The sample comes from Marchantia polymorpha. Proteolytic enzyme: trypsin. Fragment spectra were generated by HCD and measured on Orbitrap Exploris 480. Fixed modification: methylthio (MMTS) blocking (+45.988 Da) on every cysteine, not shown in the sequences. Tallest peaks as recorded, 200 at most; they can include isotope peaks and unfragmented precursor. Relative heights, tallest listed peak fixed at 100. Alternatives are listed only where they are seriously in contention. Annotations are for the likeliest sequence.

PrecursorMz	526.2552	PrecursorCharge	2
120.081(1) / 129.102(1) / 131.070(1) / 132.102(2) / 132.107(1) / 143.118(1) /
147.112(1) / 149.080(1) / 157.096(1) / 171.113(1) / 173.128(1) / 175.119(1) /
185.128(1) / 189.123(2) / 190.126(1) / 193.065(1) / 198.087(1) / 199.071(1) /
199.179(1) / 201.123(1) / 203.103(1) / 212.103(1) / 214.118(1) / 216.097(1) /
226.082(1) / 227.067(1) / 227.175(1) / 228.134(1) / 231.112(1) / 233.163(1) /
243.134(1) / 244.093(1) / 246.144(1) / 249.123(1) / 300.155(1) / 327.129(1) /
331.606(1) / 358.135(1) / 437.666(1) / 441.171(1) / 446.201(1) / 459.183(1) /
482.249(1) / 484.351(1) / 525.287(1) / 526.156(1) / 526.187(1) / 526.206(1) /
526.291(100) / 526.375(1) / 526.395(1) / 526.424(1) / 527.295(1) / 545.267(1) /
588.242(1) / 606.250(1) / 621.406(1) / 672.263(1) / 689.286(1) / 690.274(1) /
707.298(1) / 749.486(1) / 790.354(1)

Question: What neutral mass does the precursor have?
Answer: The neutral mass is 1050.496 Da, from (m/z − 1.00728) × 2.

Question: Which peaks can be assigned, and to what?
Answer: 120.08 F immonium, 129.10 VG-CO internal, 132.10 y1+, 157.10 VG internal, 171.11 y2-H2O+, 173.13 TV-CO internal, 189.12 y2+, 190.13 y2+ iso1, 201.12 TV internal, 214.12 VGG internal, 216.10 a2+, 226.08 b2-H2O+, 227.07 b2-NH3+, 228.13 y3-H2O+, 231.11 TF-H2O internal, 244.09 b2+, 246.14 y3+, 249.12 TF internal, 358.14 b3+, 441.17 b4-H2O+, 459.18 b4+, 588.24 b5-H2O+, 606.25 b5+, 689.29 b6-H2O+, 690.27 b6-NH3+, 707.30 b6+

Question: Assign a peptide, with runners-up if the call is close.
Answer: NENTFTVGGL (99%)